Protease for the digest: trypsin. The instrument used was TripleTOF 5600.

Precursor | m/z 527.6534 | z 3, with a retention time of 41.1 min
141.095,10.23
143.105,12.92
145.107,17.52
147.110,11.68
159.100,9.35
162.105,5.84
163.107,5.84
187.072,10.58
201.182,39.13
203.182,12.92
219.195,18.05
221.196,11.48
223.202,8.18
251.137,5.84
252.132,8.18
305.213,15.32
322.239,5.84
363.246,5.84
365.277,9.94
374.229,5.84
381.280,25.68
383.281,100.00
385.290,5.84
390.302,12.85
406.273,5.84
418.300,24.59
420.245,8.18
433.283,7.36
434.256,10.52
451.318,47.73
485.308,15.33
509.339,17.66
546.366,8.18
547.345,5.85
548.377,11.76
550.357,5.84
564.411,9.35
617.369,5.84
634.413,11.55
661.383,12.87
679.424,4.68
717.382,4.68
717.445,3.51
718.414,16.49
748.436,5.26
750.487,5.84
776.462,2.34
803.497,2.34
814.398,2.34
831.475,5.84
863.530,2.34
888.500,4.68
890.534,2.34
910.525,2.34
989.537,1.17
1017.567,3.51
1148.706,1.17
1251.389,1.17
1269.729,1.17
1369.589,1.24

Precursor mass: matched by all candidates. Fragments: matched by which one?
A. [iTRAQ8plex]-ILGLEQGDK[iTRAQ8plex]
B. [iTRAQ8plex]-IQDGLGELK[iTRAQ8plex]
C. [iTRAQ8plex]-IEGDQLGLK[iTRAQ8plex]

B
Compare the matched b and y ions: 2 for A, 9 for B and 5 for C.

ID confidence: very high
Ion assignments: 305.213 whole tag | 390.302 a1 | 418.300 b1 | 451.318 y1 | 546.366 b2 | 564.411 y2 | 661.383 b3 | 718.414 b4 | 803.497 a5 | 831.475 b5 | 888.500 b6 | 1017.567 b7